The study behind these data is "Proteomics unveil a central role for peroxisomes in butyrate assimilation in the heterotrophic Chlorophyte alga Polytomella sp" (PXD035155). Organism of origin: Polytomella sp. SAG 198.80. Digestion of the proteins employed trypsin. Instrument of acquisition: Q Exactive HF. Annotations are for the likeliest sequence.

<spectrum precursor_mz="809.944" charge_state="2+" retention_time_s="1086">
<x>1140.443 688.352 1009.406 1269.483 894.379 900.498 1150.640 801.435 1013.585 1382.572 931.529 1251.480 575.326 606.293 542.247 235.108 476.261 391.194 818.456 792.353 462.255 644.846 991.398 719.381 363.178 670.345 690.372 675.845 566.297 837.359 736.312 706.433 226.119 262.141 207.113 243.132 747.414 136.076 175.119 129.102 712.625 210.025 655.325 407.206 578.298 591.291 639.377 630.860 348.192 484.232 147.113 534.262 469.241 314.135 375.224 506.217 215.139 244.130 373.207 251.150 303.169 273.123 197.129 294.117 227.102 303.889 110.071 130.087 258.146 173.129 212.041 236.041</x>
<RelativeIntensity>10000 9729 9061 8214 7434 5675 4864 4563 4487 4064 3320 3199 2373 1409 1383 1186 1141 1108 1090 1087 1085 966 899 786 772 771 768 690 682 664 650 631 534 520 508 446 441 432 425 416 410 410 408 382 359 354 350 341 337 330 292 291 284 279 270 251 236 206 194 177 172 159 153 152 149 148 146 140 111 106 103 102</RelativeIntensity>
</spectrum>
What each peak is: 110.071 = imm. H; 129.102 = y1-H2O; 130.087 = y1-NH3; 147.113 = y1; 226.119 = b2-H2O; 227.102 = b2-NH3; 244.130 = b2; 262.141 = y2; 314.135 = internal PES; 363.178 = internal PQH; 375.224 = y3; 462.255 = y4; 469.241 = b4; 476.261 = internal PQHI; 542.247 = internal PESLD; 575.326 = internal PQHIV; 591.291 = y5; 606.293 = b5; 630.860 = y11-H2O++; 670.345 = y6-H2O; 688.352 = y6; 719.381 = b6; 801.435 = y7; 818.456 = b7; 900.498 = y8; 931.529 = b8; 1013.585 = y9; 1150.640 = y10
Peptide call: KDPQHIVLPESLDK
Certainty: confident, 99%
Mods: none
Molecular formula: C72H119N19O23
Calculated mass: 1617.8726 Da
Explained intensity: 45%
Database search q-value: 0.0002
From protein: Phosphate acetyltransferase (PPAR00522_LOCUS16379, A0A7S0VCB8)
Position in protein: 265-278
Observed mass: 1617.873 Da
Order not shown by the fragments: K1-D2, P3-Q4